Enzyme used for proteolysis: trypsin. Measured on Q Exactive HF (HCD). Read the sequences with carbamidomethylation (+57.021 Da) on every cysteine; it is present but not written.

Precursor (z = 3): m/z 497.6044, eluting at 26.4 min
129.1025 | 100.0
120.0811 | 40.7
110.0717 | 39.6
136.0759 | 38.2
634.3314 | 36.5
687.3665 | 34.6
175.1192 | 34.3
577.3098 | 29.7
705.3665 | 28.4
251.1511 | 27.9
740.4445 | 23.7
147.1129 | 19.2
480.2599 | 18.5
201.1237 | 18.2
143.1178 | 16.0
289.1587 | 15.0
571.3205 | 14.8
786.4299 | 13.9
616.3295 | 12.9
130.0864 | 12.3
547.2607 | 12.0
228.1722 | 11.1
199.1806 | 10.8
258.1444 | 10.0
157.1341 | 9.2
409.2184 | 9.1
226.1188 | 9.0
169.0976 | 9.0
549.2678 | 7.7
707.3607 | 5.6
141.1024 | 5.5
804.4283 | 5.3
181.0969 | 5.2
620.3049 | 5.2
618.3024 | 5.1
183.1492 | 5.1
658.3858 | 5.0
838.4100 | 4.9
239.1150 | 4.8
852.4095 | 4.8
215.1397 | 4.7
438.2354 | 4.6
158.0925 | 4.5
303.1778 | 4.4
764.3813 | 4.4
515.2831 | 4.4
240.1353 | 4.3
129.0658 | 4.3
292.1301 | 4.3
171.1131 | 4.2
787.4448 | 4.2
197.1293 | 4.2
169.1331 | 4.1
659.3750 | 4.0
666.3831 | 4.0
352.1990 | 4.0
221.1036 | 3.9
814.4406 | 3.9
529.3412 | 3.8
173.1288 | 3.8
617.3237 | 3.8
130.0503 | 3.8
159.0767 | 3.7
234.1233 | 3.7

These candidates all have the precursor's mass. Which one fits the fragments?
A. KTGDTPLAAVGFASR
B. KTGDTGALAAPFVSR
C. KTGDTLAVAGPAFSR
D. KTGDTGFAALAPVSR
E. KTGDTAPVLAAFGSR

Final answer: C, KTGDTLAVAGPAFSR. Matches among the b and y ions: 2 for A, 2 for B, 12 for C, 1 for D and 1 for E.

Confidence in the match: high
Explained peaks: 175.1192 -> y1; 409.2184 -> y3; 480.2599 -> y4; 577.3098 -> y5; 289.1587 -> y5(2+); 634.3314 -> y6; 705.3665 -> y7; 804.4283 -> y8; 438.2354 -> y9(2+); 616.3295 -> b6; 687.3665 -> b7; 786.4299 -> b8; 158.0925 -> y1-NH3; 659.3750 -> a7; 226.1188 -> int(AGP); 120.0811 -> imm F